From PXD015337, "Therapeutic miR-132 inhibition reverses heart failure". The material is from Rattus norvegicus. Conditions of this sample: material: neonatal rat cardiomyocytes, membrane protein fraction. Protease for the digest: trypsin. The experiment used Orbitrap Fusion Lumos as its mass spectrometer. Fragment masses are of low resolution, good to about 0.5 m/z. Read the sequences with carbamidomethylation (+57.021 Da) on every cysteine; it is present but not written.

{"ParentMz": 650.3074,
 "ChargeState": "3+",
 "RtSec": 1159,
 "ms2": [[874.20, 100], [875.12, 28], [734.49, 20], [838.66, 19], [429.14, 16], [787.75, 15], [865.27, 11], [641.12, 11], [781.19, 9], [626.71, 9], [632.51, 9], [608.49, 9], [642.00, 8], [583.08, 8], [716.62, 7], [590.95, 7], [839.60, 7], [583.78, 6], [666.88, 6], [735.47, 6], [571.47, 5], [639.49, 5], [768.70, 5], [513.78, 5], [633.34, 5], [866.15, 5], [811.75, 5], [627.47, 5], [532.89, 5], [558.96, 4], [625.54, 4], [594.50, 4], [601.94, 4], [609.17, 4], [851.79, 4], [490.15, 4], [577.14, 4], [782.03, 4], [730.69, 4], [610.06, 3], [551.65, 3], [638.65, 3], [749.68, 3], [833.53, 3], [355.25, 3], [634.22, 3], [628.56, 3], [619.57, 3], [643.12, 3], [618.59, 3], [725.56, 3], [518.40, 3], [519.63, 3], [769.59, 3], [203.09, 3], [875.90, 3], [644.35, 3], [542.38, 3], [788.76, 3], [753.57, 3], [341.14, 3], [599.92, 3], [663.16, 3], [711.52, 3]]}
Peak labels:
* 734.49 = y6
* 833.53 = y7 +V
* 781.19 = y13²⁺
* 838.66 = y14²⁺ +D
* 874.20 = y15²⁺ +A
* 583.08 = y15³⁺
* 626.71 = y16³⁺ +M
* 203.09 = b2 +AM
* 608.49 = b11²⁺
* 735.47 = y6 M+1
Proposed sequence: AMADEVNEKQVYDAHTK - 99%
Modifications: none
Formula: C82H129N23O30S
Mass error: +0.4 ppm
Intensity explained: 40%
Cleavages seen: 6 of 16
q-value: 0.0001
Measured neutral mass: 1947.900 Da
Residues the ladder does not order: E5-Q10, Y12-K17